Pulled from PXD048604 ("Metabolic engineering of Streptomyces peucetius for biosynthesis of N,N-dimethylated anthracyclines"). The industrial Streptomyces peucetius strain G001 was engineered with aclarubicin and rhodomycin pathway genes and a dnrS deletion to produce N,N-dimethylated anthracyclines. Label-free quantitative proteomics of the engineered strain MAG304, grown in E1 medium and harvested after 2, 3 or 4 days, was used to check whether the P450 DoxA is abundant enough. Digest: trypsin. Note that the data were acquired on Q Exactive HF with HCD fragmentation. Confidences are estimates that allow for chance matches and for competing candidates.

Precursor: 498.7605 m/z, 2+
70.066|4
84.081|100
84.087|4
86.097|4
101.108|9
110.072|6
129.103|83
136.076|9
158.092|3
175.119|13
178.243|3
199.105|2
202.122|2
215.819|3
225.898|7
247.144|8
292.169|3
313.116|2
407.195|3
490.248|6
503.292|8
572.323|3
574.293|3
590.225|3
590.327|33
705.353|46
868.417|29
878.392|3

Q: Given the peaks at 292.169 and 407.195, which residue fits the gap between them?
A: Between the peaks lies a gap of 115.026, matching aspartate (D), for which the residue mass is 115.027.

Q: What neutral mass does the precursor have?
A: From (m/z − 1.00728) × 2 we get 995.506 Da.

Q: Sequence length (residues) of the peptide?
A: Number of residues: 9.

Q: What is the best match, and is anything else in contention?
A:
1) KYDSGASIR (confident, 99%)

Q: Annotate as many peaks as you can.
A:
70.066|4 ?
84.081|100 imm K-NH3
84.087|4 ?
86.097|4 imm L/I
101.108|9 a(1)
110.072|6 ?
129.103|83 ?
136.076|9 imm Y
158.092|3 y(1)-NH3
175.119|13 y(1)
178.243|3 ?
199.105|2 ?
202.122|2 ?
215.819|3 ?
225.898|7 ?
247.144|8 ?
292.169|3 b(2)
313.116|2 ?
407.195|3 b(3)
490.248|6 parent-NH3 2+
503.292|8 y(5)
572.323|3 ?
574.293|3 ?
590.225|3 ?
590.327|33 y(6)
705.353|46 y(7)
868.417|29 y(8)
878.392|3 ?

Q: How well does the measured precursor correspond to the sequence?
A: Theoretical m/z 498.7591; mass error +2.8 ppm.

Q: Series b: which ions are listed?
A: b2 and b3.

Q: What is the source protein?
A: Helix-turn-helix domain-containing protein (OGH68_08015, A0ABY6I597), residues 26 to 34.